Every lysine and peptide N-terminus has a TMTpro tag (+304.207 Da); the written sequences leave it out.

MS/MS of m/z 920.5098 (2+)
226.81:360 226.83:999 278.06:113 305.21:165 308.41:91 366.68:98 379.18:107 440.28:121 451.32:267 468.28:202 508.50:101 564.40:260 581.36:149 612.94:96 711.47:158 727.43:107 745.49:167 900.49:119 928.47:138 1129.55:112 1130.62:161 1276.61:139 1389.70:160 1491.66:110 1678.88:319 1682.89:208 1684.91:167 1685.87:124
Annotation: y1 (451.32), y2 (564.40), y3 (711.47), y6 (1130.62), b1 (468.28), b2 (581.36), b4 (928.47), b6 (1129.55), b7 (1276.61), b8 (1389.70), a1 (440.28), cleaved tag (305.21)
Peptide: YLEW[Dioxidation]NSFLK - very likely, 90%
Modified residues: dioxidation on W4
Formula: C75[13C]14H132N14[15N]4O23
Theoretical neutral mass: 1839.0064 Da
Error: -0.7 ppm
Explained intensity: 38%
Bonds covered: 7 of 8
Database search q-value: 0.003
Observed mass: 1839.005 Da
Residues whose order the peaks leave open: N5-S6

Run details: Digestion of the proteins employed trypsin. The data come from Orbitrap Fusion Lumos.